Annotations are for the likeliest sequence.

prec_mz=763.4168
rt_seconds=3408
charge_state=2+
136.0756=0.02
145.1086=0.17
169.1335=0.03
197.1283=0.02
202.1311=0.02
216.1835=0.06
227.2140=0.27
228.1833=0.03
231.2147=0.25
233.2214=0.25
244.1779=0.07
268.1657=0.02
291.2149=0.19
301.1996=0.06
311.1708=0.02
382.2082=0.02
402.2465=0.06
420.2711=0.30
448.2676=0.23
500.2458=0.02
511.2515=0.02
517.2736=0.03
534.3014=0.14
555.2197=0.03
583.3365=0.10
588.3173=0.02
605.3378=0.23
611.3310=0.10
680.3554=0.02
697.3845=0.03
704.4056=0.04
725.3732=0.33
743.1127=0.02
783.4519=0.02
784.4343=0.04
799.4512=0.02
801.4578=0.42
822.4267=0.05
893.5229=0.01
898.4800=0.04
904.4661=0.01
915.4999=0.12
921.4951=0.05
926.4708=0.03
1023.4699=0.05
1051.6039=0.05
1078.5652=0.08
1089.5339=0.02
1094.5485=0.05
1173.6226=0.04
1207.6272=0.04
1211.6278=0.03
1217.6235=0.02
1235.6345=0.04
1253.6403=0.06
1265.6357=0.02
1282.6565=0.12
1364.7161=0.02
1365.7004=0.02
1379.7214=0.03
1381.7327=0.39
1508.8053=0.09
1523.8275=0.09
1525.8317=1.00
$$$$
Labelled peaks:
y1 +K(+144.10)	291.2149
y3 +NE	534.3014
y4 +A	605.3378
y5 +V	704.4056
y6 +P	801.4578
y7 +N	915.4999
y8 +Y	1078.5652
y10 +GF	1282.6565
b1 +(+144.10)-V	244.1779
b2 +G	301.1996
b3 +F	448.2676
b4 +Y	611.3310
b5 +N	725.3732
b6 +P	822.4267
b7 +V	921.4951
y2-H2O	402.2465
y3-NH3	517.2736
y6-H2O	783.4519
y6-NH3	784.4343
y7-NH3	898.4800
y9-H2O	1207.6272
y10-NH3	1265.6357
b7-NH3	904.4661
a1	216.1835
a3	420.2711
a4	583.3365
parent	1525.8317
int PV-CO	169.1335
int PV	197.1283
int PVA	268.1657
int NPV	311.1708
int NPVA	382.2082
int PVANE	511.2515
imm Y	136.0756
intact tag	145.1086
Sequence: (+144.10)-VGFYNPVANEK(+144.10) (prob. 0.99)
Modified residues: an iTRAQ 4-plex tag on the N-terminus and an iTRAQ 4-plex tag on K11; Formula: C65[13C]6H108N16[15N]2O19; Calculated monoisotopic mass: 1524.8180 Da; Precursor error: +0.7 ppm; Matched intensity: 68%; Backbone bonds with an ion: 9 of 10; Taxon: Neisseria gonorrhoeae; Residues whose order the peaks leave open: N9-E10

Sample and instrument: The sample was prepared from Neisseria gonorrhoeae. Recorded for this sample: material: cells; medium: GC agar; time: 20 h growth; extract: whole-cell lysate, tryptic peptides; itraq channels: reference strain ATCC 49226 (114) and three cephalosporin-resistant clinical isolates (115, 116, 117). Proteolysis: trypsin. Which instrument? Q Exactive.